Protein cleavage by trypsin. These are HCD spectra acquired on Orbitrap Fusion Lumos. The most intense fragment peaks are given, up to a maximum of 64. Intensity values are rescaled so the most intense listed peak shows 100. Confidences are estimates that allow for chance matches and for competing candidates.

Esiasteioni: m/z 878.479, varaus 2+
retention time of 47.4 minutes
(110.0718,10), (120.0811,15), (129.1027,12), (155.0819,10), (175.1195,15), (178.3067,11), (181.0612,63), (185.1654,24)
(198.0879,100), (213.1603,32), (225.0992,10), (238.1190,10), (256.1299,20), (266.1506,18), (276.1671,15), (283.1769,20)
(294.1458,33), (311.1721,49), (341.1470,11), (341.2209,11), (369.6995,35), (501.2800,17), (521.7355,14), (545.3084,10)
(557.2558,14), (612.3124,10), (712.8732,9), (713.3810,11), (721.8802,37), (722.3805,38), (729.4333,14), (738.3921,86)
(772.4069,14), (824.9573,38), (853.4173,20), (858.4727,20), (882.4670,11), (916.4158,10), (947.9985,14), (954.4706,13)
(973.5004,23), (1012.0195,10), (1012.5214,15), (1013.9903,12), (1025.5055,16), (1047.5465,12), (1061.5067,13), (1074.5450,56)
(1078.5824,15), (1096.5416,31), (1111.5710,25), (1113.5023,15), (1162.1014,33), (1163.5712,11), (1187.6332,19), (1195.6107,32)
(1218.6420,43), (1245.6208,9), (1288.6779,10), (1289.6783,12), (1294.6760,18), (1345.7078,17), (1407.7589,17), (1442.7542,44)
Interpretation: IVTPGTITDEALLQER
Estimated confidence: firm
Modified residues: none
Elemental formula: C76H130N20O27
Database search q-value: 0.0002
Precursor neutral mass: 1754.943 Da
Residues the ladder does not order: I1-V2, A11-L12, L13-E15
Explained peaks: 1074.5450 -> y9, 1442.7542 -> y13, 722.3805 -> y13^2+ 13C, 721.8802 -> y13^2+, 213.1603 -> b2, 185.1654 -> a2, 973.5004 -> y8, 256.1299 -> int(TPG), 858.4727 -> y7, 1187.6332 -> y10, 1345.7078 -> y12, 175.1195 -> y1, 729.4333 -> y6, 772.4069 -> y14^2+, 1289.6783 -> y11 13C, 713.3810 -> y13-H2O^2+ 13C, 1288.6779 -> y11, 545.3084 -> y4, 238.1190 -> int(TPG-H2O), 712.8732 -> y13-H2O^2+